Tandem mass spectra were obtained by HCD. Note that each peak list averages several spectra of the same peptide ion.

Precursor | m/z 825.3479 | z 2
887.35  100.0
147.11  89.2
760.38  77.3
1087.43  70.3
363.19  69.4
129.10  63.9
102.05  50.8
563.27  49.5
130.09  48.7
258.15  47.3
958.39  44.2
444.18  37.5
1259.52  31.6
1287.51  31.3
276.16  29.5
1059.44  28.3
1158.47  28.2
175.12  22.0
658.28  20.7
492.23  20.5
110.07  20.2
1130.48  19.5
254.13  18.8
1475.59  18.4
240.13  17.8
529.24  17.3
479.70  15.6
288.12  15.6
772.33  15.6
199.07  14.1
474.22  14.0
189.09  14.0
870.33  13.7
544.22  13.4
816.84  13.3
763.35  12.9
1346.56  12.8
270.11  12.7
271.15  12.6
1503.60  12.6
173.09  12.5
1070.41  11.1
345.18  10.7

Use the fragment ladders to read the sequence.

The precursor ion at m/z 825.3479 carries charge 2+, so its neutral mass is 1648.681 Da.

From the C-terminus, the y series, with water plus one proton (19.018) as its origin:
y1 147.11: +128.09 = K
y2 276.16: +129.05 = E
y3 363.19: +87.03 = S
y4 492.23: +129.04 = E
y5 563.27: +71.04 = A
y7 763.35: +200.08 = a gap that fits A + E, or C + P (order open)
Gap from the last y ion to MH+: 886.34 = an unread stretch

b series read N-terminus first; origin at a proton (1.007):
b2 271.15: +270.14 = a gap that fits N + R (order open)
b4 529.24: +258.09 = perhaps E + E
b5 658.28: +129.04 = E
b6 772.33: +114.05 = N
b7 887.35: +115.02 = D
b8 958.39: +71.04 = A
b9 1087.43: +129.04 = E
b10 1158.47: +71.04 = A
b11 1287.51: +129.04 = E
b13 1503.60: +216.09 = a gap that fits C + L/I, or D + T, or E + S (order open)
Difference between MH+ less water and the last b ion: 128.08 = K

Reading, N- to C-terminus: (270.14 Da)(258.09 Da)ENDAEAESEK (unresolved stretches are given as masses).

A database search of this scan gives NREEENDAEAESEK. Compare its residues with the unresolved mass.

NR weighs 270.144, for the gap of 270.14.
EE weighs 258.085, for the gap of 258.09.
Calculated mass 1648.681 Da; observed 1648.681 Da.

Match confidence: very high, 99%
Assigned peaks: 147.11: y1; 276.16: y2; 363.19: y3; 492.23: y4; 563.27: y5; 763.35: y7; 271.15: b2; 529.24: b4; 658.28: b5; 772.33: b6; 887.35: b7; 444.18: b7²⁺; 958.39: b8; 479.70: b8²⁺; 1087.43: b9; 544.22: b9²⁺; 1158.47: b10; 1287.51: b11; 1503.60: b13; 129.10: y1-H2O; 130.09: y1-NH3; 258.15: y2-H2O; 345.18: y3-H2O; 474.22: y4-H2O; 254.13: b2-NH3; 870.33: b7-NH3; 1070.41: b9-NH3; 1059.44: a9; 1130.48: a10; 1259.52: a11; 1475.59: a13; 816.84: parent-NH3²⁺; 270.11: int. AES-H2O; 288.12: int. AES; 102.05: immonium E